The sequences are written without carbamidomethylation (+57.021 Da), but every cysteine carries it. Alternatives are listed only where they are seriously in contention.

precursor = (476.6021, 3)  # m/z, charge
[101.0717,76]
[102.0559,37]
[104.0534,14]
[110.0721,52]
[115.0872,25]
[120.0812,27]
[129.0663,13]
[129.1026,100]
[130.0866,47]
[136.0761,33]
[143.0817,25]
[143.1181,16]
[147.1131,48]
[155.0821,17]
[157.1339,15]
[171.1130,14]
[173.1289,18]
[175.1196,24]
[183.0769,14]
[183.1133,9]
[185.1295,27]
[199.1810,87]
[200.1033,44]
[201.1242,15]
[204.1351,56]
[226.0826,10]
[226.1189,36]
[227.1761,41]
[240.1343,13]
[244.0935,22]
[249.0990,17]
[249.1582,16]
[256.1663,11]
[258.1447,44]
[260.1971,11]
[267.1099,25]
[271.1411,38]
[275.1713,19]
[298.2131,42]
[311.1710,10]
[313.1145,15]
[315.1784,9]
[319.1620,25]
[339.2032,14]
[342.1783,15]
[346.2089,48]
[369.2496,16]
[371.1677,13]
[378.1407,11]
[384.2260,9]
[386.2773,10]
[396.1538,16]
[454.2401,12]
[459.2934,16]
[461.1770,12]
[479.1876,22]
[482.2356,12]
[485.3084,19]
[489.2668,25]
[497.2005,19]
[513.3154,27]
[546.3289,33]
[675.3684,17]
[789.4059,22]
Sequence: LLAAQAANESLAQK
Posterior probability: 0.99
Monoisotopic mass: 1426.7780 Da
Precursor error: +4.5 ppm
Intensity explained: 46%
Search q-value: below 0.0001
Protein: Tetratricopeptide repeat protein (HMPREF9195_01050, A0AA87TGN9)
Location: 83-96
What each peak is: {"129.1026": "y1-18", "199.1810": "a2", "101.0717": "imm. Q", "346.2089": "y3", "147.1131": "y1", "130.0866": "y1-17", "258.1447": "y2-17", "298.2131": "b3", "227.1761": "b2", "271.1411": "int. AAQ", "102.0559": "imm. E", "546.3289": "y5", "789.4059": "y7", "275.1713": "y2", "675.3684": "y6", "459.2934": "y4", "369.2496": "b4", "342.1783": "int. AAQA", "256.1663": "int. LAA", "384.2260": "int. LAAQ"}
Likely also present: EHETIVQVAVDGK (3+, m/z 475.59): y2 204.1351, b2 267.1099, y3 319.1620, b3 396.1538, y5 489.2668, b4 497.2005

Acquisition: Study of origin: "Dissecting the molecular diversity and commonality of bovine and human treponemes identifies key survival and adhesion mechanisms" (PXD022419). Recorded for this sample: material: cell pellet. The enzyme used for digestion was trypsin. Which instrument? Q Exactive.